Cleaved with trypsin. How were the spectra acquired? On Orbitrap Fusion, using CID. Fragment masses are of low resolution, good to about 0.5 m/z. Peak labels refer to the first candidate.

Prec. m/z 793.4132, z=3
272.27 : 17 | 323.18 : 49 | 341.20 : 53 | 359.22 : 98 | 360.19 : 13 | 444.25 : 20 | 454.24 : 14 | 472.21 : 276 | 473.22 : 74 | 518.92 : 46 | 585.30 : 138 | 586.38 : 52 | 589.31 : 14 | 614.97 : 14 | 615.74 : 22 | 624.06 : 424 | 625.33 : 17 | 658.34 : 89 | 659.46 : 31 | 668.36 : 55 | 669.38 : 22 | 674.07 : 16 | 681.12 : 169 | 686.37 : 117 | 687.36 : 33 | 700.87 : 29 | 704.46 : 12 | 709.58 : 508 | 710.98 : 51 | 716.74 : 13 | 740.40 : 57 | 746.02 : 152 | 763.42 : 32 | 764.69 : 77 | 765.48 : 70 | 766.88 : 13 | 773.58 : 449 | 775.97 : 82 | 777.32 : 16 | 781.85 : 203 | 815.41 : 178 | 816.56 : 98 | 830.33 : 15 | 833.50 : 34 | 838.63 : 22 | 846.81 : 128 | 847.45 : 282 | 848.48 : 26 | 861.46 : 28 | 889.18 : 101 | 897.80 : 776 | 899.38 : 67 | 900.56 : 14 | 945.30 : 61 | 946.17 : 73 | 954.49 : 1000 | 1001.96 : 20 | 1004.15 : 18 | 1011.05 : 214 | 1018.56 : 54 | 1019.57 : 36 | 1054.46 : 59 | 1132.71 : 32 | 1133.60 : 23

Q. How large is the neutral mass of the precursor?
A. With 1.00728 as the proton mass, (m/z − 1.00728) × 3 = 2377.218 Da.

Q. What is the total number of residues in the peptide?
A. 21 amino acid residues.

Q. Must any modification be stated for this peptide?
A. Yes (acetylation on the N-terminus).

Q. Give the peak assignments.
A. y17++ at 954.49 | y16++ at 897.80 | y13++ at 709.58 | y14++ at 773.58 | y11++ at 624.06 | b4+ at 472.21 | b7-H2O+ at 815.41 | y12++ at 681.12 | y20+++ at 746.02 | b5+ at 585.30 | y15++ at 846.81 | b6+ at 686.37 | b7-H2O+ isotope at 816.56 | b3+ at 359.22 | y6+ at 658.34 | b4+ isotope at 473.22 | y8+ at 899.38 | b13++ at 740.40 | b6-H2O+ at 668.36 | b3-H2O+ at 341.20 | b5+ isotope at 586.38 | y9++ at 518.92 | b7+ at 833.50 | b6+ isotope at 687.36 | y6+ isotope at 659.46 | y8+ isotope at 900.56 | b3+ isotope at 360.19

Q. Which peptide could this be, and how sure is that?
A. [Acetyl]-TSQIITFQGNPLHLQGNNTPR (confidence 0.99)

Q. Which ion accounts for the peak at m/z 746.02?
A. mz=746.02; ion=y20+++; description=the last 20 residues (SQIITFQGNPLHLQGNNTPR), charge 3+

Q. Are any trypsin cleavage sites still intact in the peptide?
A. The peptide contains none.

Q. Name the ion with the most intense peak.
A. Peak m/z 954.49 -> y17++: the last 17 residues (ITFQGNPLHLQGNNTPR), charge 2+.